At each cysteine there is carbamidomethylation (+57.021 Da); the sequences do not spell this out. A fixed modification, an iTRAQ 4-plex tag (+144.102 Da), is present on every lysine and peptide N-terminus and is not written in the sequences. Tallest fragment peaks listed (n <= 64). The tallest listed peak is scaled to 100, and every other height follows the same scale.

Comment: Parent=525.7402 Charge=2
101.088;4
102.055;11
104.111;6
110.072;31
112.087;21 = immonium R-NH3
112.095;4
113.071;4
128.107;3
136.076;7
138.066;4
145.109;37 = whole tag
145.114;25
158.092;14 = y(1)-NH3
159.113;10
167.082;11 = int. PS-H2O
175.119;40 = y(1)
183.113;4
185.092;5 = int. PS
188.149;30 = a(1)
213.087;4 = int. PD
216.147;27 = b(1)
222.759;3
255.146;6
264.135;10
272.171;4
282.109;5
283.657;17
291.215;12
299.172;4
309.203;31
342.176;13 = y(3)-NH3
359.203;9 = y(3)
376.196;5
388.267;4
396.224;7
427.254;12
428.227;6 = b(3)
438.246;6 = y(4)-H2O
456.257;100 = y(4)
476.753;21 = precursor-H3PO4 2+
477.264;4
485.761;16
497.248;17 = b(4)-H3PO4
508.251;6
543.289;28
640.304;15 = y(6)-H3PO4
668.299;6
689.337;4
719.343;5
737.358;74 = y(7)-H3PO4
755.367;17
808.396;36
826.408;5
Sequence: APDS[Phospho]PPSR
Estimated confidence: 99%
Not ruled out: nothing close
Modified residues: phosphorylation on S4
Chemical formula: C38[13C]3H68N12[15N]O17P
Precursor mass error: -0.6 ppm
Matched intensity: 56%
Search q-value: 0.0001
Protein match: Leucine-rich repeat-containing protein 25 (Lrrc25, Q8K1T1)
Position in protein: 235-242
Measured neutral mass: 1049.466 Da
Residues whose order the peaks leave open: P2-D3, P6-S7

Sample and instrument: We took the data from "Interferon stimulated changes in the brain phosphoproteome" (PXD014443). Sample from Mus musculus. Experimental condition: material: primary astrocytes; extract: singly phosphorylated peptides; fraction: 2. Proteins were cut into peptides with trypsin. The instrument was Q Exactive.